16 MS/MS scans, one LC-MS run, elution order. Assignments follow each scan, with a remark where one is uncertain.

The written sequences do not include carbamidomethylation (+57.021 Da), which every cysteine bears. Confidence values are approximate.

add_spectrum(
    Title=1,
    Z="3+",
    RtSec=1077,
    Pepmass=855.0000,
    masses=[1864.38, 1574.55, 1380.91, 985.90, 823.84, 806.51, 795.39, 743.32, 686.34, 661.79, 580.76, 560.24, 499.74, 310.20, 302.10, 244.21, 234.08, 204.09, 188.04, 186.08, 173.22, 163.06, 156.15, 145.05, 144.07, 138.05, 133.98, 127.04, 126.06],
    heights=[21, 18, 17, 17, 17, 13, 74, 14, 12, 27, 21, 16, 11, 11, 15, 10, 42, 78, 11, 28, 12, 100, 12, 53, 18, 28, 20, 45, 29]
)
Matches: unidentified
Measured neutral mass: 2561.978 Da

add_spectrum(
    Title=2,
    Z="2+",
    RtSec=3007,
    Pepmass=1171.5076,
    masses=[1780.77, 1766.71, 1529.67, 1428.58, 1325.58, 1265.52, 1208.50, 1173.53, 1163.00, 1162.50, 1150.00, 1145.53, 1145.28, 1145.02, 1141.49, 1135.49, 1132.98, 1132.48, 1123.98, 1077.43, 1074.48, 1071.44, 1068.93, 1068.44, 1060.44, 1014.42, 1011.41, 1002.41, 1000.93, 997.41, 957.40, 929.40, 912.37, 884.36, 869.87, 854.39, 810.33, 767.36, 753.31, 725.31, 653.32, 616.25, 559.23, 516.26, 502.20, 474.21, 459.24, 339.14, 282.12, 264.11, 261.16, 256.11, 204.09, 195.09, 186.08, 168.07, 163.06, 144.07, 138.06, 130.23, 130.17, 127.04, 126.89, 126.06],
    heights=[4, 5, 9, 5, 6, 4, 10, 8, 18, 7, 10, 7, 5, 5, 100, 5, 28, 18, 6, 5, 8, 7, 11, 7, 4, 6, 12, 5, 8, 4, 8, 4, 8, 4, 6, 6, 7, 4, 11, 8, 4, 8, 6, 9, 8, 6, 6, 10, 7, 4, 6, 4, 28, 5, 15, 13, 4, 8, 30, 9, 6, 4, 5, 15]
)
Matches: no peptide assigned
Measured neutral mass: 2341.001 Da

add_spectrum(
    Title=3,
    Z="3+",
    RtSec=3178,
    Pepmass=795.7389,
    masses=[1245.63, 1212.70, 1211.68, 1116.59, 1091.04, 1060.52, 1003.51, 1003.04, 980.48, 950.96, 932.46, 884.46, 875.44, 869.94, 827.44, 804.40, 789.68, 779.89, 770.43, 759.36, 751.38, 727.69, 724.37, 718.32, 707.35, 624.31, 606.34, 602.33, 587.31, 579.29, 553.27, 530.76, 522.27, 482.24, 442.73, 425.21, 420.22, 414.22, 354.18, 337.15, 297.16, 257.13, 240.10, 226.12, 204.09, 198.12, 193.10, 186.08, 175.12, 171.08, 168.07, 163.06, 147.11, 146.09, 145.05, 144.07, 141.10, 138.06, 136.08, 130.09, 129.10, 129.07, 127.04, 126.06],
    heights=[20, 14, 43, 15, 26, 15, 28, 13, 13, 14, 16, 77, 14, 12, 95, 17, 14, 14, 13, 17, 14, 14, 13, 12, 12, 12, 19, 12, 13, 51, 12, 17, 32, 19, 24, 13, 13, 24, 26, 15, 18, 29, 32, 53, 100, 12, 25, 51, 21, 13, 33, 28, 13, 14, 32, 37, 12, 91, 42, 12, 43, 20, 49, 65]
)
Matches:
#1 QTKRELSCIGQSSQYTVASNK	uncertain, 60%
#2 none of these	uncertain, 40%
Measured neutral mass: 2384.195 Da
Peak labels: 129.10 (y1-H2O) | 130.09 (y1-NH3) | 136.08 (imm Y) | 147.11 (y1) | 587.31 (b10++) | 980.48 (y9-NH3) | 1003.51 (b8) | 1116.59 (b9)

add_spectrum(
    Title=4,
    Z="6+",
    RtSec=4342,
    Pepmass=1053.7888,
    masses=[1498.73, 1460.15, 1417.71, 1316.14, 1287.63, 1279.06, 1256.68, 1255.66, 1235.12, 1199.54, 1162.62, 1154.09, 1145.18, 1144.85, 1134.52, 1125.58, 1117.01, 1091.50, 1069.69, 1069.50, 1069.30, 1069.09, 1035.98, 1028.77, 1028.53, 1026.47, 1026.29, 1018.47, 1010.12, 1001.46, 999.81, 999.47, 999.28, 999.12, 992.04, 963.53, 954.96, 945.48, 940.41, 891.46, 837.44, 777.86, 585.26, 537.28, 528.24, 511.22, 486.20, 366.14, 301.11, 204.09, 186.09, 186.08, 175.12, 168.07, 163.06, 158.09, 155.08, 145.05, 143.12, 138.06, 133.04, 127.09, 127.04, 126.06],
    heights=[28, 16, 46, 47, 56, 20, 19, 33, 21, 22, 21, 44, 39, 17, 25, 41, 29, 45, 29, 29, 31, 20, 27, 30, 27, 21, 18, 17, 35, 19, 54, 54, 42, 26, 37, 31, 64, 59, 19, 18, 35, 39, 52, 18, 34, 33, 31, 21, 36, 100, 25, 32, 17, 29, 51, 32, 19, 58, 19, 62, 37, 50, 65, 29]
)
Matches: not identified
Measured neutral mass: 6316.689 Da

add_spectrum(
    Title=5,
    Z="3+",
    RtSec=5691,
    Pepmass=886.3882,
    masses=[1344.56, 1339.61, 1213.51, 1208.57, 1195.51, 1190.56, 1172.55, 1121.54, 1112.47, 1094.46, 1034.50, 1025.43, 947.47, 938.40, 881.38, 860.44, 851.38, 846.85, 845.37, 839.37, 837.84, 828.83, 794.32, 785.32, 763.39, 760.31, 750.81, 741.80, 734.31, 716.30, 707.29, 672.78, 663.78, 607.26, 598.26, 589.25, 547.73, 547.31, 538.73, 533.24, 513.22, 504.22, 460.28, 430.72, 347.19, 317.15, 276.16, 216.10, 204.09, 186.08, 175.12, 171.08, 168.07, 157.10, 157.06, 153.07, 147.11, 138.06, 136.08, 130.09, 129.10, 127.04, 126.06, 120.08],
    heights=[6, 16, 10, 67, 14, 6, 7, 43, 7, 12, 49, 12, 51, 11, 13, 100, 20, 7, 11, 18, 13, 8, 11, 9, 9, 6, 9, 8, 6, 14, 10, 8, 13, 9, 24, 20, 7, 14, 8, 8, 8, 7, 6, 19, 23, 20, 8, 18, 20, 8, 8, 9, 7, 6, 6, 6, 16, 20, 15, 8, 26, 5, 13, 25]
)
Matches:
#1 SLSLCESTETSERM[Oxidation]CDFFNTVK	outside chance, 35%
#2 none of these	favoured, 65%
Measured neutral mass: 2656.143 Da
Peak labels: 120.08 (imm F) | 129.10 (y1-H2O) | 130.09 (y1-NH3) | 147.11 (y1) | 589.25 (y9++) | 881.38 (y14-H2O++) | 1025.43 (b17++) | 1195.51 (b11)

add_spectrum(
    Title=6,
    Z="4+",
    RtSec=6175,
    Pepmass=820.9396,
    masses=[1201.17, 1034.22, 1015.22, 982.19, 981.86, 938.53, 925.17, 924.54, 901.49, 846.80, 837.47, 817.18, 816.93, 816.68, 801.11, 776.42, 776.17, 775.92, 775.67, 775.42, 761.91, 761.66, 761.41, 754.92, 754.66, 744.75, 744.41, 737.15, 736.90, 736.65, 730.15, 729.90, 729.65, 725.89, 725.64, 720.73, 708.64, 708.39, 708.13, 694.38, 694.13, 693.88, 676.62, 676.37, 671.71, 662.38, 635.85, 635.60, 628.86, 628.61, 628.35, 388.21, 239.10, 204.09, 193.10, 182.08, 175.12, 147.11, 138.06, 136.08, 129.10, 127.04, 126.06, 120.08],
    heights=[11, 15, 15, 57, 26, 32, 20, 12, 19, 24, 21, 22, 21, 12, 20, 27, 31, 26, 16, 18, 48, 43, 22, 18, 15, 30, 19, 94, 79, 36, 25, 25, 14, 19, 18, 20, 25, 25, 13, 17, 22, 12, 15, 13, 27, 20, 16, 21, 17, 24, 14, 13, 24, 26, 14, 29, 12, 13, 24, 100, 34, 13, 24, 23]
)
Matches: unknown
Measured neutral mass: 3279.729 Da

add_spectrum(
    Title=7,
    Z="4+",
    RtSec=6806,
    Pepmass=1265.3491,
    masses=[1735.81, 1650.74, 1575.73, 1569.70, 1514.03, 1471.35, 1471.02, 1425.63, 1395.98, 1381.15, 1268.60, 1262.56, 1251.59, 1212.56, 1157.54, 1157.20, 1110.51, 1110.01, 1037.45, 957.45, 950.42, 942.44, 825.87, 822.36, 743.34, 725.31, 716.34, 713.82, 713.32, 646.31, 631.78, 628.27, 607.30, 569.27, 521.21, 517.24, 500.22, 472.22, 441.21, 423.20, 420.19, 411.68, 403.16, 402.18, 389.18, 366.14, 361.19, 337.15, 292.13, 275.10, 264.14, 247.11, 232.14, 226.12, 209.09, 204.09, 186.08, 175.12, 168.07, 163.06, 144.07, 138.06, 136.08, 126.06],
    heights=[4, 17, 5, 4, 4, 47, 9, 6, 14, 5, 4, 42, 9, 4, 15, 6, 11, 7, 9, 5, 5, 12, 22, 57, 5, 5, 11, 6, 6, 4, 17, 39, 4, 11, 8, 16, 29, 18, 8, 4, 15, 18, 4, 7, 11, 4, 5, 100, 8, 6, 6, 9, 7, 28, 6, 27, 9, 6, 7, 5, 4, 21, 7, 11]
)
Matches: not identified
Measured neutral mass: 5057.367 Da

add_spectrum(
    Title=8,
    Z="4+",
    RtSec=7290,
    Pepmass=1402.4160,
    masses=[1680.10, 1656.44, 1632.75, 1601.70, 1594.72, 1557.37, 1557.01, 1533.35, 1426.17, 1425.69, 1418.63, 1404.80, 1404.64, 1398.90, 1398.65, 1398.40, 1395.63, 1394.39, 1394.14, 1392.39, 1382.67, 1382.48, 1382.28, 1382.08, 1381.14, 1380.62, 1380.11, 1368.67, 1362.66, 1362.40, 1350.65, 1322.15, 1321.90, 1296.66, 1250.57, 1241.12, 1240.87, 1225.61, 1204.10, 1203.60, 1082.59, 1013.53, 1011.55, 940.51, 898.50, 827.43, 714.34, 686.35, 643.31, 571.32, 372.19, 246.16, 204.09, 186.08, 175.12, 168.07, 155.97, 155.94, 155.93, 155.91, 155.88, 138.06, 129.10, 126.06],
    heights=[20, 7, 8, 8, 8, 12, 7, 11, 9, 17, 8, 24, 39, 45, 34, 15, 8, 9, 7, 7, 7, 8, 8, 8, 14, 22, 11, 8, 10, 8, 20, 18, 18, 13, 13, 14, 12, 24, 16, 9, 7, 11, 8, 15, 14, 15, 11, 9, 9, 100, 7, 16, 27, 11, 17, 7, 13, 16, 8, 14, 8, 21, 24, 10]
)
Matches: none found
Measured neutral mass: 5605.635 Da

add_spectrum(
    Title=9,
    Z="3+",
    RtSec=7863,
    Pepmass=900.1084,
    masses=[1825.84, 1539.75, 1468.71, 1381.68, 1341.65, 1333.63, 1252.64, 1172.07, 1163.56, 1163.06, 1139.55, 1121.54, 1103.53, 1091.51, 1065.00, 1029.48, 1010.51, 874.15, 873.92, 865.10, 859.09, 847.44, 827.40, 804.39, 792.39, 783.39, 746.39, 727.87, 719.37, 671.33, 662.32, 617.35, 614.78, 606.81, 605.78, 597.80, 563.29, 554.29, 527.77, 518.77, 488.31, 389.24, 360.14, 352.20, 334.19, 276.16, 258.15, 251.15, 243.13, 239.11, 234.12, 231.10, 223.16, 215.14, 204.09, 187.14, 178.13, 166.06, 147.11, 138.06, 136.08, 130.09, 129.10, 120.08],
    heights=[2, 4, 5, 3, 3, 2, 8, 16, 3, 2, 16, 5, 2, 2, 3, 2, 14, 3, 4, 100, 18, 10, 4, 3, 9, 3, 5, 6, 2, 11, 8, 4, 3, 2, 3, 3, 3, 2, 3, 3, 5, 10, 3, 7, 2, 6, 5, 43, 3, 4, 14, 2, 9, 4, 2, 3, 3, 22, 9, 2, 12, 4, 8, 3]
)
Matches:
#1 IEIPEDTPYGIFARSCVAMAKDSK	favoured, 70%
#2 none of these	outside chance, 30%
Measured neutral mass: 2697.303 Da
Peak labels: 120.08 (imm F) | 129.10 (y1-H2O) | 130.09 (y1-NH3) | 136.08 (imm Y) | 147.11 (y1) | 215.14 (a2) | 243.13 (b2) | 662.32 (y12++) | 783.39 (y14-H2O++) | 792.39 (y14++) | 1010.51 (b18++) | 1163.06 (y21-H2O++) | 1163.56 (y21-NH3++) | 1172.07 (y21++) | 1252.64 (y11)

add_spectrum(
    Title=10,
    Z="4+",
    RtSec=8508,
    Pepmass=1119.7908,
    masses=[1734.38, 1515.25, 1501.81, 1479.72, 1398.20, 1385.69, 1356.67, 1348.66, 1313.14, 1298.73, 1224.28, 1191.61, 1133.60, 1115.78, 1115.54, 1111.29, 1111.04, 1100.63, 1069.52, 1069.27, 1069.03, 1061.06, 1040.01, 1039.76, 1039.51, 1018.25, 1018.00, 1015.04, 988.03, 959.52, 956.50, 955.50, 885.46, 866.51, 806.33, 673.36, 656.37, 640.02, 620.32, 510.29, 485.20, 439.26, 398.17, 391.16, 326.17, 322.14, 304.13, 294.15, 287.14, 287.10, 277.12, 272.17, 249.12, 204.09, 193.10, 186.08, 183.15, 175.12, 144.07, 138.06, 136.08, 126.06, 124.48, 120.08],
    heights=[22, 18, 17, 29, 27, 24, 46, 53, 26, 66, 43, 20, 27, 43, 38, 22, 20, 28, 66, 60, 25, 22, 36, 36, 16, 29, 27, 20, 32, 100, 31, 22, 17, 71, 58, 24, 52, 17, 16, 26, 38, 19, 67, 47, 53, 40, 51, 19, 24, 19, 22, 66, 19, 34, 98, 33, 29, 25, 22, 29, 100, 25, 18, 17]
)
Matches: unassigned
Measured neutral mass: 4475.134 Da

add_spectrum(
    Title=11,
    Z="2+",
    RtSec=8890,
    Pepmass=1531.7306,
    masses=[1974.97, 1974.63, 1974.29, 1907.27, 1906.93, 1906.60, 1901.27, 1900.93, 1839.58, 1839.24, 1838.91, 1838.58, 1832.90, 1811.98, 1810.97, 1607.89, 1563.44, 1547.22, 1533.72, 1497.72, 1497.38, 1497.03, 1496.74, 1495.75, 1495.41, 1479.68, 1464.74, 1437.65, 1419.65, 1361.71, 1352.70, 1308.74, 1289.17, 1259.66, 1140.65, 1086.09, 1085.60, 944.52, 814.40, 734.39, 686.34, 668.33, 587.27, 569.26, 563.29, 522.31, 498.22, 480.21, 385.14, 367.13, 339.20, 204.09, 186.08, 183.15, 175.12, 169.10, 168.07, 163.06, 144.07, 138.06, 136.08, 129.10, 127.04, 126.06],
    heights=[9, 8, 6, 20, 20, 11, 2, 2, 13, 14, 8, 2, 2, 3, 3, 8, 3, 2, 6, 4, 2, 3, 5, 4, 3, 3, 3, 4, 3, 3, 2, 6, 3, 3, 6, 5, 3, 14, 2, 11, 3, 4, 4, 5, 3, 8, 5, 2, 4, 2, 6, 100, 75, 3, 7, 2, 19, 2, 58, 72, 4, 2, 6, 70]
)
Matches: no reliable match
Measured neutral mass: 3061.447 Da

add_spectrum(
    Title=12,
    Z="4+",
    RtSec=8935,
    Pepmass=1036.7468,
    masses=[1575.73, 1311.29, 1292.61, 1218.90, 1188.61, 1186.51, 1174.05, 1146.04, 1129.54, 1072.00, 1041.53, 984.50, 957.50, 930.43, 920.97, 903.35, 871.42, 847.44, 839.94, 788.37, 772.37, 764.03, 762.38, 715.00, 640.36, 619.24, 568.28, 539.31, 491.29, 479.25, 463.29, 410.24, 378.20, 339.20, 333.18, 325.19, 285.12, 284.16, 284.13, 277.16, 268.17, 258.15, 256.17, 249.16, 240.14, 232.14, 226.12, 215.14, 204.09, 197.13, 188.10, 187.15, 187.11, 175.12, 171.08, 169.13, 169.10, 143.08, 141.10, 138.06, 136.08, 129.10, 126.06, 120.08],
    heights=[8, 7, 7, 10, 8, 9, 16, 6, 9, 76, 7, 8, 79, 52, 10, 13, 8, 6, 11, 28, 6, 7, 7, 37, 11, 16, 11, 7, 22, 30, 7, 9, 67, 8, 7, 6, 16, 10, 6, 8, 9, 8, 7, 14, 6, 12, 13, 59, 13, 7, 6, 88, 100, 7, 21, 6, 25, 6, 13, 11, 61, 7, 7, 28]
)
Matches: unknown
Measured neutral mass: 4142.958 Da

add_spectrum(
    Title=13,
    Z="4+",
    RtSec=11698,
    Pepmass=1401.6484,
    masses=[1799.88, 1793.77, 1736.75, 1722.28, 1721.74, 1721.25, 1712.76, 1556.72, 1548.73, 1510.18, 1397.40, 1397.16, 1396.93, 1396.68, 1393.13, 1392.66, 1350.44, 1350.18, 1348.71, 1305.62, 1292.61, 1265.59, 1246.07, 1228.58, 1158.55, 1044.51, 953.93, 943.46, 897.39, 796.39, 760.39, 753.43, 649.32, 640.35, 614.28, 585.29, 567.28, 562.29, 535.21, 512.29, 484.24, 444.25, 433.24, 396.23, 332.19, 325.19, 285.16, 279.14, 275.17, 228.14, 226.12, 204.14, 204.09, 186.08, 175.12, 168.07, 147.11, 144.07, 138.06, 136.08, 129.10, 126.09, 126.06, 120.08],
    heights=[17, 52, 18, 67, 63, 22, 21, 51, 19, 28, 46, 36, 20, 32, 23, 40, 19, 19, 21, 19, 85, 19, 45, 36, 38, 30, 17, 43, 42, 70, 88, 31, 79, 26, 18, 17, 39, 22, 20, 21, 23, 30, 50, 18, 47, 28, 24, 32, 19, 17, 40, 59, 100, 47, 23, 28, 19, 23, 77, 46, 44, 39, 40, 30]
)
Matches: not identified
Measured neutral mass: 5602.564 Da

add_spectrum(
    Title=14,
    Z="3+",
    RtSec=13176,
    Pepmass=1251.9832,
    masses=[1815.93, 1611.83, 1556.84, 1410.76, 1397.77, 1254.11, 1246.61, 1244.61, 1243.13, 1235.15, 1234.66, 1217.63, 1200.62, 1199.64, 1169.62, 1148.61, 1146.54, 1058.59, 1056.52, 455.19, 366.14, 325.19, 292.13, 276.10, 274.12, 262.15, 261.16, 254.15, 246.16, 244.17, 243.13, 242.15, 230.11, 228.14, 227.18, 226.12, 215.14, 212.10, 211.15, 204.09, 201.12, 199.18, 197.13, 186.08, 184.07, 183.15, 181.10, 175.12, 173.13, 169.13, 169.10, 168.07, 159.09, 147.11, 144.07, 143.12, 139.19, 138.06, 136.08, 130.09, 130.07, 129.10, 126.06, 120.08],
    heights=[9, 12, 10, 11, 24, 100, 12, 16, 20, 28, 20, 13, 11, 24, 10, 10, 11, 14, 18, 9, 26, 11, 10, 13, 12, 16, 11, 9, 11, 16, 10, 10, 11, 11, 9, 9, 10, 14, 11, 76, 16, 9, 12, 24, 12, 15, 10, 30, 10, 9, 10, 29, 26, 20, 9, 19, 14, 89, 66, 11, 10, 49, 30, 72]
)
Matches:
#1 AASIPVDFESFFFSEVNPTLSAPLEDVVNSIAVNK	uncertain, 60%
#2 none of these	uncertain, 40%
Measured neutral mass: 3752.928 Da
Peak labels: 120.08 (imm F) | 129.10 (y1-H2O) | 130.09 (y1-NH3) | 147.11 (y1) | 212.10 (b3-H2O) | 230.11 (b3) | 261.16 (y2) | 325.19 (b4-H2O) | 1058.59 (y10) | 1146.54 (b11-H2O) | 1148.61 (y22++) | 1169.62 (y11-H2O) | 1397.77 (y13)

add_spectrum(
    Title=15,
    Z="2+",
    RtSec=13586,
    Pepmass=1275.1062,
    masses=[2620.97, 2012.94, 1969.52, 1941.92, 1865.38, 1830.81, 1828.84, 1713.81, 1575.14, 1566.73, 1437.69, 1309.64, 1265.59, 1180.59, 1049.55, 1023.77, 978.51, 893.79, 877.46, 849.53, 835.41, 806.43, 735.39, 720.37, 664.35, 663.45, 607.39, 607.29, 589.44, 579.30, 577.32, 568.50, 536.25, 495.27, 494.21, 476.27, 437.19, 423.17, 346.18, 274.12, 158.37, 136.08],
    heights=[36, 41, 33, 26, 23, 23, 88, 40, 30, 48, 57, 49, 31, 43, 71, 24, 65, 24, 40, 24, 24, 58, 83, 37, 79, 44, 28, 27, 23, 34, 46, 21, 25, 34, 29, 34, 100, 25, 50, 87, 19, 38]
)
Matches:
#1 LCYVALDFEQEMATAAASTSLEK as its M+1 isotope	probable, 90%
Cleavages seen: 18 of 22; Measured neutral mass: 2548.198 Da (M+1 peak)
Peak labels: 136.08 (imm Y) | 274.12 (b2) | 423.17 (internal CYV) | 437.19 (b3) | 476.27 (y4) | 494.21 (internal CYVA) | 536.25 (b4) | 577.32 (y5) | 579.30 (a5) | 607.29 (b5) | 664.35 (y6) | 720.37 (b6) | 735.39 (y7) | 806.43 (y8) | 835.41 (b7) | 877.46 (y9) | 978.51 (y10) | 1049.55 (y11) | 1180.59 (y12) | 1265.59 (precursor-H2O++) | 1309.64 (y13) | 1437.69 (y14) | 1566.73 (y15) | 1713.81 (y16) | 1828.84 (y17) | 1941.92 (y18) | 2012.94 (y19)

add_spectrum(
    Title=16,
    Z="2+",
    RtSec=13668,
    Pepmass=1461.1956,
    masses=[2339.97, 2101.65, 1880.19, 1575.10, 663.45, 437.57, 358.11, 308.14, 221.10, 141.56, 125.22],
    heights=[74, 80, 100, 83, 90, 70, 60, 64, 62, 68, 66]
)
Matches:
#1 [Gln->pyro-Glu]-QMDMMDMDNTRISEQINLEIQRVK	uncertain, 60%
#2 none of these	uncertain, 40%
Measured neutral mass: 2920.377 Da
Peak labels: 358.11 (b3)

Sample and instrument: The sample is from Bombyx mori. Conditions of this sample: extract: HILIC glycopeptide enrichment, trypsin in-solution digest. The protease used was trypsin. Instrument = Q Exactive HF; fragmentation = HCD.